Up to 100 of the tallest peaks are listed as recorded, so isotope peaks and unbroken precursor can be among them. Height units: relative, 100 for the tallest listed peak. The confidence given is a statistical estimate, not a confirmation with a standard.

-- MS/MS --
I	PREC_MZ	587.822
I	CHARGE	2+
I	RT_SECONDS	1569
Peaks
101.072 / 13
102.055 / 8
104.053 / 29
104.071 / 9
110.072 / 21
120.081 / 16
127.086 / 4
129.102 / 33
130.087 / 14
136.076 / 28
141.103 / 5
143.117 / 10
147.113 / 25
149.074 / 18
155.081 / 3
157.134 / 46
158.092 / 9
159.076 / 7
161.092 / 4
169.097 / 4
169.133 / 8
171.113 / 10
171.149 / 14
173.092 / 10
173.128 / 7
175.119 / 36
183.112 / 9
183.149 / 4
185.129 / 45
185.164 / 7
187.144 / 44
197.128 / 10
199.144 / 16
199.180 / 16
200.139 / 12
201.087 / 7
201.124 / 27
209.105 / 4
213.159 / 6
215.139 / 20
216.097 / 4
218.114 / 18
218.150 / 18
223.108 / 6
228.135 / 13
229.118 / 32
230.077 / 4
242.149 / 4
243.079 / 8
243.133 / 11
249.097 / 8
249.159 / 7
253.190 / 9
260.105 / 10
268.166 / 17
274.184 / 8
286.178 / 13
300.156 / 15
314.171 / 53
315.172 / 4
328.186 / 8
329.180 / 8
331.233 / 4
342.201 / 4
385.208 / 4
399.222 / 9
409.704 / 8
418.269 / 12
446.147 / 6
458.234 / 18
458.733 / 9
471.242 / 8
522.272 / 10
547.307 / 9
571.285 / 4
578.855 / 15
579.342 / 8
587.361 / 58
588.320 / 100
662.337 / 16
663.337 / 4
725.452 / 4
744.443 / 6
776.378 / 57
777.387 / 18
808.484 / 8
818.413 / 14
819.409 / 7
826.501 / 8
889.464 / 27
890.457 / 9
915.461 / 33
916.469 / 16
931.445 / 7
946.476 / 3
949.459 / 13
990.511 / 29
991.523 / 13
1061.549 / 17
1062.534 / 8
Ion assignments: {"102.055": "immonium E", "129.102": "y1-H2O", "130.087": "y1-NH3", "147.113": "y1", "157.134": "a2", "185.129": "b2", "200.139": "y2-H2O", "201.124": "y2-NH3", "218.150": "y2", "268.166": "b3-H2O", "286.178": "b3", "329.180": "int. TLN", "331.233": "y3", "418.269": "y4", "522.272": "y10-H2O++", "547.307": "y5", "662.337": "y6", "663.337": "y6 isotope", "776.378": "y7", "777.387": "y7 isotope", "889.464": "y8", "990.511": "y9", "991.523": "y9 isotope", "1061.549": "y10"}
Top hit: LATLNDESLAK (prob. 0.99)
Mods: none
Elemental formula: C50H87N13O19
Calculated mass: 1173.6241 Da
Cleavages seen: 10 of 10
Neutral mass: 1173.629 Da

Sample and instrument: Peptides were generated by digestion with trypsin. Mass spectrometer used: Q Exactive.